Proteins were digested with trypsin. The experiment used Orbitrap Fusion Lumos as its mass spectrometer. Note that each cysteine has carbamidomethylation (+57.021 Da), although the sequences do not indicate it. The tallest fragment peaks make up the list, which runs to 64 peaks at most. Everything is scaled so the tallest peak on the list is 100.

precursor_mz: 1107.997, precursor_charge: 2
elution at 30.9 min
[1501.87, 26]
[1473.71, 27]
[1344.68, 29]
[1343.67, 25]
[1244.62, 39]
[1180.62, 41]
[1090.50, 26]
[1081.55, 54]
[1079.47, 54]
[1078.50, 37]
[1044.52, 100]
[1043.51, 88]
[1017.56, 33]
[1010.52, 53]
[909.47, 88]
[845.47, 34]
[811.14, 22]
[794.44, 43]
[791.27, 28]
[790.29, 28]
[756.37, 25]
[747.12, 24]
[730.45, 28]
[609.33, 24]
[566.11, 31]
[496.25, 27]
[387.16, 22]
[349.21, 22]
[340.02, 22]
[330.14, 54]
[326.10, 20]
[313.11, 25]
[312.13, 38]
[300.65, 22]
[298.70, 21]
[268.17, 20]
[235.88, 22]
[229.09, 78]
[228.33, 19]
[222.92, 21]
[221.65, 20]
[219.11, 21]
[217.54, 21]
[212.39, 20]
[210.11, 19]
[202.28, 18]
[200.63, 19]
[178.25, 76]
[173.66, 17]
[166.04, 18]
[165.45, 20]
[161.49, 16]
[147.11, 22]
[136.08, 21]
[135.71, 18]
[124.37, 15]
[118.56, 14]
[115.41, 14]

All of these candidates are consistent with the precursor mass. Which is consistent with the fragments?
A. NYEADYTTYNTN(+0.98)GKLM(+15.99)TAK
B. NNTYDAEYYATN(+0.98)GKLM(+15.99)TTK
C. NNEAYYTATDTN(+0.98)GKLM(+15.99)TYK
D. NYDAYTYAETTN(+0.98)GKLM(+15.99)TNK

Chosen: B (NNTYDAEYYATN(+0.98)GKLM(+15.99)TTK). b and y ions that find a matching peak: 1 for A, 11 for B, 2 for C and 1 for D.

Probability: 99%
Annotation: y1 at 147.11; y3 at 349.21; y4 at 496.25; y5 at 609.33; y7 at 794.44; y8 at 909.47; y9 at 1010.52; y10 at 1081.55; y11 at 1244.62; b2 at 229.09; b3 at 330.14; y7-CH4SO at 730.45; y8-CH4SO at 845.47; y10-CH4SO at 1017.56; y11-CH4SO at 1180.62; b3-H2O at 312.13; b3-NH3 at 313.11; b7-H2O at 790.29; b7-NH3 at 791.27; Imm-Y at 136.08